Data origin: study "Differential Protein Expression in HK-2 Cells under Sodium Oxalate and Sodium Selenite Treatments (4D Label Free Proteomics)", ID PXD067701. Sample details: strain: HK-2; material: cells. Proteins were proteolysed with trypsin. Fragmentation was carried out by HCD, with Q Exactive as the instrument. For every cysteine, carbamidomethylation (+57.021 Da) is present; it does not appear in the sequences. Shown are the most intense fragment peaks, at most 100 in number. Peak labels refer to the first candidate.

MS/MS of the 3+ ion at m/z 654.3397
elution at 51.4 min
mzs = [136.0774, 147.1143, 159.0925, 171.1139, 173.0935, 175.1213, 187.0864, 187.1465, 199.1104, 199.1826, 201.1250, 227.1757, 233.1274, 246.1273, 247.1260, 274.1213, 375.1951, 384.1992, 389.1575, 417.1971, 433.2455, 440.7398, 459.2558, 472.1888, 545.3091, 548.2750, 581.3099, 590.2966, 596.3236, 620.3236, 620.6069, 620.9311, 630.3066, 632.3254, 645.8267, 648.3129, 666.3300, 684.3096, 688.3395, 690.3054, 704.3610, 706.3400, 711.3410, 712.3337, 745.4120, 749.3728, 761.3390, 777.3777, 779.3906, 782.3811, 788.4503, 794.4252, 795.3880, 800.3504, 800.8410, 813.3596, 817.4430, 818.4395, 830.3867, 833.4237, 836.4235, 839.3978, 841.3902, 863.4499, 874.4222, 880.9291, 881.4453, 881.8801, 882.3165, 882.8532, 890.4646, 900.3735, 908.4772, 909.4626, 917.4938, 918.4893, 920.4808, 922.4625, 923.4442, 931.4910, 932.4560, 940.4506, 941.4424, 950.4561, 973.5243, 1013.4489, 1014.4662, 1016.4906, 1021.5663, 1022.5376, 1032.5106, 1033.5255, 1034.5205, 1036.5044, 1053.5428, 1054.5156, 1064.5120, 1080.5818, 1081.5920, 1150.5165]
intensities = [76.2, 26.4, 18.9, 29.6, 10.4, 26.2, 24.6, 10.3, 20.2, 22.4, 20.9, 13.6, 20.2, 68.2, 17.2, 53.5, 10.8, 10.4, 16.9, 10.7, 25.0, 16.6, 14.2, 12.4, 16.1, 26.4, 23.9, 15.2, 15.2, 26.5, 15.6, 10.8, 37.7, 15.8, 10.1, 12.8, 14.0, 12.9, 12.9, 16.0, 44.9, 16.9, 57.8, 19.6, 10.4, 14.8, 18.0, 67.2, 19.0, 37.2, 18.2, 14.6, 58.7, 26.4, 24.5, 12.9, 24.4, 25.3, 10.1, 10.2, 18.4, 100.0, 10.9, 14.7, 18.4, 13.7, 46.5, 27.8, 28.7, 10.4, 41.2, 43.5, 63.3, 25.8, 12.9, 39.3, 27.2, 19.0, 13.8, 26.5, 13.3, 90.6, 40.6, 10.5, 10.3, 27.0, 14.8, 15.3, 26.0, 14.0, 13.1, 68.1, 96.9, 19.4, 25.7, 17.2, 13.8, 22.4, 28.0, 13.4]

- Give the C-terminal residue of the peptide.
  The residue is lysine (K).

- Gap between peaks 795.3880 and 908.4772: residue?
  The peaks are 113.0892 apart, matching leucine or isoleucine (L/I) with residue mass 113.0841.

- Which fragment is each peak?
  {"y8": 839.3978, "y9": 940.4506, "immonium Y": 136.0774, "b7-H2O": 777.3777, "b8": 908.4772, "b7": 795.3880, "y6": 711.3410, "b8-H2O": 890.4646, "b6-H2O": 630.3066, "y7": 782.3811, "a6": 620.3236, "y1": 147.1143, "y5": 548.2750, "b9": 1021.5663, "y10": 1053.5428, "y4": 433.2455, "b11-H2O^2": 581.3099, "y2-NH3": 201.1250, "a2": 199.1104, "y10-NH3": 1036.5044, "b6": 648.3129}

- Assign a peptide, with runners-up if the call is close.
  1. EPIHGNFLLTGAYDNTAK | 0.99

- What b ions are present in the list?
  b6, b7, b8 and b9.